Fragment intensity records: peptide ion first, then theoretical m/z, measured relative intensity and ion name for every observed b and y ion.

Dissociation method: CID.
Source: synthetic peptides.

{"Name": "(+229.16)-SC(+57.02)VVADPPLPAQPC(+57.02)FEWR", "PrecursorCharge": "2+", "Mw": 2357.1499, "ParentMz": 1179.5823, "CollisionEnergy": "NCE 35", "msms": [[477.233,2,"b2"],[576.301,5,"b3"],[675.370,6,"b4"],[746.407,5,"b5"],[861.434,100,"b6"],[894.393,4,"y6"],[1190.541,5,"y9"],[1303.625,1,"y10"],[1400.678,1,"y11"],[1464.772,2,"b12"],[1497.731,93,"y12"],[1612.758,1,"y13"]]}

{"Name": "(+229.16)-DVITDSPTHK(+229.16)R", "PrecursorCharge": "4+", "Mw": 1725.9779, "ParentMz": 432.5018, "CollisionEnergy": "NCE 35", "msms": [[175.119,10,"y1"],[289.850,11,"y5 3+"],[318.861,21,"y6 3+"],[335.222,7,"y3 2+"],[345.197,43,"b1"],[357.203,11,"y7 3+"],[385.745,8,"y4 2+"],[390.886,71,"y8 3+"],[434.272,3,"y5 2+"],[444.266,72,"b2"],[461.603,9,"y10 3+"],[477.788,55,"y6 2+"],[518.296,7,"b10 3+"],[532.377,2,"y2"],[535.301,98,"y7 2+"],[557.350,52,"b3"],[585.825,100,"y8 2+"],[658.397,4,"b4"],[773.424,7,"b5"]]}

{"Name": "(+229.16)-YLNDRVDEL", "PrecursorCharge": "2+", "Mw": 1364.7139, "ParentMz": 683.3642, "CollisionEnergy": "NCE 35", "msms": [[393.234,4,"b1"],[446.248,8,"b5 2+"],[487.251,2,"y8 2+"],[495.782,2,"b6 2+"],[506.318,4,"b2"],[553.296,100,"b7 2+"],[617.817,14,"b8 2+"],[620.361,3,"b3"],[631.341,19,"y5"],[735.387,23,"b4"],[860.411,2,"y7"],[973.495,9,"y8"]]}

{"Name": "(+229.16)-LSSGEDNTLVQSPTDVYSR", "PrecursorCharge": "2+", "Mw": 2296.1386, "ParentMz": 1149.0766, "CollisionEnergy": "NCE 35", "msms": [[343.254,6,"b1"],[425.214,5,"y3"],[430.286,7,"b2"],[517.318,7,"b3"],[524.283,58,"y4"],[574.340,4,"b4"],[576.288,2,"y10 2+"],[639.310,4,"y5"],[703.382,17,"b5"],[740.357,2,"y6"],[818.409,100,"b6"],[837.410,39,"y7"],[924.442,51,"y8"],[932.452,15,"b7"],[934.437,2,"y17 2+"],[1033.500,32,"b8"],[1052.501,27,"y9"],[1151.569,2,"y10"],[1245.652,50,"b10"],[1264.653,18,"y11"],[1365.701,12,"y12"],[1373.711,42,"b11"],[1460.743,19,"b12"],[1479.744,78,"y13"],[1594.771,14,"y14"],[1658.844,1,"b14"],[1723.813,3,"y15"],[1773.870,32,"b15"],[1780.835,7,"y16"],[1867.867,7,"y17"],[1872.939,4,"b16"],[1954.899,15,"y18"]]}

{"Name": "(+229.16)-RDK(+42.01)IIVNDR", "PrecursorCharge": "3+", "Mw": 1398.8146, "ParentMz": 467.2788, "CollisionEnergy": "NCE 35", "msms": [[175.119,18,"y1"],[193.639,2,"b1 2+"],[202.598,1,"y3 2+"],[251.153,11,"b2 2+"],[336.206,6,"b3 2+"],[392.748,6,"b4 2+"],[404.189,6,"y3"],[449.290,12,"b5 2+"],[450.269,6,"y7 2+"],[498.824,8,"b6 2+"],[501.298,7,"b2"],[503.257,13,"y4"],[507.783,2,"y8 2+"],[555.845,10,"b7 2+"],[613.359,100,"b8 2+"],[616.341,13,"y5"],[729.425,3,"y6"],[784.488,2,"b4"],[897.572,2,"b5"],[899.531,4,"y7"]]}

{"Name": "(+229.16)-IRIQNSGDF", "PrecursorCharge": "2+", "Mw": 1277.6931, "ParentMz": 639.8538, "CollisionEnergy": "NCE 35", "msms": [[343.254,1,"b1"],[370.753,1,"b4 2+"],[427.774,3,"b5 2+"],[471.290,2,"b6 2+"],[499.355,4,"b2"],[539.210,2,"y5"],[557.314,100,"b8 2+"],[612.439,2,"b3"],[740.498,2,"b4"],[854.541,1,"b5"],[936.453,2,"y8"],[998.594,1,"b7"]]}

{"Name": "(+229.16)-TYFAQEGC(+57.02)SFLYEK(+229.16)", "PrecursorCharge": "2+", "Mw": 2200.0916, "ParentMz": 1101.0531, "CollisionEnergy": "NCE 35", "msms": [[331.218,7,"b1"],[376.276,33,"y1"],[494.281,32,"b2"],[505.318,21,"y2"],[588.302,1,"y7 2+"],[641.350,50,"b3"],[668.382,46,"y3"],[712.387,41,"b4"],[780.882,2,"y11 2+"],[781.466,32,"y4"],[840.445,56,"b5"],[928.534,24,"y5"],[969.488,78,"b6"],[1015.566,33,"y6"],[1026.509,20,"b7"],[1175.597,17,"y7"],[1186.540,18,"b8"],[1232.618,100,"y8"],[1273.572,13,"b9"],[1361.661,46,"y9"],[1420.641,19,"b10"],[1489.719,26,"y10"],[1533.724,34,"b11"],[1560.757,39,"y11"],[1696.788,14,"b12"],[1707.825,25,"y12"],[1825.830,21,"b13"],[1870.888,15,"y13"]]}

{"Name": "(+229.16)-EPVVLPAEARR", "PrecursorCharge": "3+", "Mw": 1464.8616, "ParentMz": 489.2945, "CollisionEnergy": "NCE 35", "msms": [[175.119,13,"y1"],[201.632,15,"y3 2+"],[301.672,3,"y5 2+"],[331.220,7,"y2"],[350.198,67,"y6 2+"],[359.213,16,"b1"],[402.257,7,"y3"],[406.741,23,"y7 2+"],[456.266,8,"b2"],[531.300,7,"y4"],[554.335,46,"y10 2+"],[555.334,44,"b3"],[602.337,10,"y5"],[646.382,56,"b10 2+"],[654.402,100,"b4"],[699.390,51,"y6"],[767.486,44,"b5"],[812.474,2,"y7"],[935.576,2,"b7"],[1064.619,5,"b8"]]}

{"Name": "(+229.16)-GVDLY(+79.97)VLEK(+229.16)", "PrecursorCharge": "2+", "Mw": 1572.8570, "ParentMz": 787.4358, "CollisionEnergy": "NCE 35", "msms": [[287.192,9,"b1"],[359.239,11,"y4 2+"],[376.276,95,"y1"],[386.260,23,"b2"],[501.287,100,"b3"],[505.318,18,"y2"],[537.296,7,"y6 2+"],[594.809,11,"y7 2+"],[614.371,23,"b4"],[618.402,31,"y3"],[644.344,16,"y8 2+"],[717.471,41,"y4"],[857.401,27,"b5"],[956.469,25,"b6"],[960.500,25,"y5"],[1069.553,21,"b7"],[1073.584,78,"y6"],[1188.611,25,"y7"],[1198.596,38,"b8"],[1287.680,7,"y8"]]}

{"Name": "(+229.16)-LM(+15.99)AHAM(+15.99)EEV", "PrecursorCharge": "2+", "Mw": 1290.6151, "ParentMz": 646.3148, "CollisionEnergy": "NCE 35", "msms": [[349.696,4,"b4 2+"],[376.171,1,"y3"],[385.215,7,"b5 2+"],[458.733,24,"b6 2+"],[490.290,2,"b2"],[523.207,38,"y4"],[561.327,4,"b3"],[587.775,100,"b8 2+"],[594.244,3,"y5"],[698.386,13,"b4"],[731.303,2,"y6"],[769.423,10,"b5"],[802.340,1,"y7"],[916.458,3,"b6"]]}

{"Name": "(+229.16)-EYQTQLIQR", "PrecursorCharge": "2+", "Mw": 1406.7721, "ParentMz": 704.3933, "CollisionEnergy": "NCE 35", "msms": [[303.178,9,"y2"],[359.213,61,"b1"],[416.262,12,"y3"],[522.276,35,"b2"],[529.346,18,"y4"],[650.335,57,"b3"],[657.404,19,"y5"],[751.382,21,"b4"],[758.452,38,"y6"],[879.441,79,"b5"],[886.510,42,"y7"],[992.525,91,"b6"],[1049.574,100,"y8"],[1105.609,70,"b7"],[1233.668,41,"b8"]]}

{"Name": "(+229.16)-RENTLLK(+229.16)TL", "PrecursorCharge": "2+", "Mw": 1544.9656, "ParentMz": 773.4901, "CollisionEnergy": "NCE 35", "msms": [[386.271,23,"b1"],[459.315,2,"y6 2+"],[478.790,2,"b6 2+"],[515.314,11,"b2"],[516.337,3,"y7 2+"],[580.858,1,"y8 2+"],[590.407,37,"y3"],[629.357,13,"b3"],[657.419,100,"b7 2+"],[703.492,26,"y4"],[707.943,87,"b8 2+"],[730.405,8,"b4"],[816.576,15,"y5"],[843.489,13,"b5"],[917.623,14,"y6"],[956.573,27,"b6"],[1031.666,27,"y7"],[1160.709,35,"y8"],[1313.831,1,"b7"]]}